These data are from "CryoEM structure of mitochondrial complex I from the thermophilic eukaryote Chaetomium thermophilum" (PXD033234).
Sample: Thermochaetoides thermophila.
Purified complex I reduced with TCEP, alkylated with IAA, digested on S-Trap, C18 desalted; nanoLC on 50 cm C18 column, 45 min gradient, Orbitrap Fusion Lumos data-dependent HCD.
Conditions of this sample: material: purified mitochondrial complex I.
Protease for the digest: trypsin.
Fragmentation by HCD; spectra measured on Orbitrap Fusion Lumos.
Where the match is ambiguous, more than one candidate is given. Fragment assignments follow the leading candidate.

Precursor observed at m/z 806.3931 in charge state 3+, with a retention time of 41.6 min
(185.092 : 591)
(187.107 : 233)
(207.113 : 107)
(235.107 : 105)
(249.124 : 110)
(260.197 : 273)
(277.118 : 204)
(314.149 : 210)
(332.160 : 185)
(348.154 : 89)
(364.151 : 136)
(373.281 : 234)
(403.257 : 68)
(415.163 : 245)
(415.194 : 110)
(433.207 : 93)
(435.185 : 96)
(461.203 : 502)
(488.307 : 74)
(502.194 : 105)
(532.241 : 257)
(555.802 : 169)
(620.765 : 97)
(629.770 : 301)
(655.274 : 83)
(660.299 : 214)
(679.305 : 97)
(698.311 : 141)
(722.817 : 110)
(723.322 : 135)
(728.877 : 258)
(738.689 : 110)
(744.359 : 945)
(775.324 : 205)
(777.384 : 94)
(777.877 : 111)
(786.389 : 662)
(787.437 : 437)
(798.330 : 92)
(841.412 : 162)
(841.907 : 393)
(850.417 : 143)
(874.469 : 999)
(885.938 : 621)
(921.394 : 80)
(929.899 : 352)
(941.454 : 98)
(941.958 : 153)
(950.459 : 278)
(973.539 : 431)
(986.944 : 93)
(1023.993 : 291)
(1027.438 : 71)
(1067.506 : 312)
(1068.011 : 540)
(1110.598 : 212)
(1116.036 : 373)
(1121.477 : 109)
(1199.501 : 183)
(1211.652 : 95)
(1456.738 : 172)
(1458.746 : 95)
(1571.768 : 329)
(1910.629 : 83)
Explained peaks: y2 +LK 260.197, y3 +I 373.281, y4 +D 488.307, y7 +PMA 787.437, y8 +S 874.469, y9 +V 973.539, y10 +H 1110.598, y10²⁺ 555.802, y11 +T 1211.652, y14 +GST 1456.738, y14²⁺ 728.877, y15 +N[Deamidated] 1571.768, y15²⁺ 786.389, y16²⁺ +Q 850.417, y17²⁺ +A 885.938, y18²⁺ +E 950.459, y19²⁺ +F 1023.993, y20²⁺ +S 1067.506, y21²⁺ +P 1116.036, y21³⁺ 744.359, b2 +SV 187.107, b14²⁺ 722.817, y15-H2O²⁺ 777.384, y15-NH3²⁺ 777.877, y16-H2O²⁺ 841.412, y16-NH3²⁺ 841.907, y18-H2O²⁺ 941.454, internal PS 185.092, internal SF-CO 207.113, internal SF 235.107, internal FE-CO 249.124, internal FE 277.118, internal PSF-H2O 314.149, internal PSF 332.160, internal FEA 348.154, internal SFE 364.151, internal PMAD 415.163, internal SFEA 435.185, internal PSFE 461.203, internal PSFEA 532.241, internal PSFEAQ 660.299, b14²⁺ 13C 723.322, y18-H2O²⁺ 13C 941.958, y20²⁺ 13C 1068.011
Candidate: SVPSFEAQN[Deamidated]GSTTHVSPMADILK (almost certain)
Mods: deamidation on N9
Formula: C104H165N27O37S
Monoisotopic mass: 2416.1580 Da
Precursor mass error: -0.2 ppm
Explained intensity: 83%
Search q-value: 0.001
Observed mass: 2416.157 Da
Stretches of unproven order: S1-V2, G10-T12, P17-A19, L22-K23